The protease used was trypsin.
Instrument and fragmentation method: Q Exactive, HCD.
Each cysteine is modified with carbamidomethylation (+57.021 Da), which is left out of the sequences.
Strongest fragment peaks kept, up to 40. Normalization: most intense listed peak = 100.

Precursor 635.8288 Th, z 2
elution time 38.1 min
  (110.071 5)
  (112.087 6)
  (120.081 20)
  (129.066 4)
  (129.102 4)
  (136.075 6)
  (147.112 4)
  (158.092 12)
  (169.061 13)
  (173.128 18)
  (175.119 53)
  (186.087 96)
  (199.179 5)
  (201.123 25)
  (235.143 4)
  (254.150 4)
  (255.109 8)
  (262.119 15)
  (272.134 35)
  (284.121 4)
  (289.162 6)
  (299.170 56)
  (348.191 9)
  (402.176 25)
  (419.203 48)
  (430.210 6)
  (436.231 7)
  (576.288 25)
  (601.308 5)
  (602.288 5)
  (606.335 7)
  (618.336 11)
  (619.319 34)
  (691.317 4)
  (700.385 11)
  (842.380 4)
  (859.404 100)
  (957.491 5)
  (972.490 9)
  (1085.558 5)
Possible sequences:
1. GQLIPADWQSR: 99%
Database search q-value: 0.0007 | Order not shown by the fragments: G1-Q2, P5-A6, W8-S10
Peak identities: 112.087 Imm-R-NH3, 158.092 a2, 169.061 b2-NH3, 175.119 y1, 186.087 b2, 299.170 b3, 402.176 internal WQS, 430.210 y7++, 576.288 y4, 691.317 y5, 842.380 y7-NH3, 859.404 y7, 972.490 y8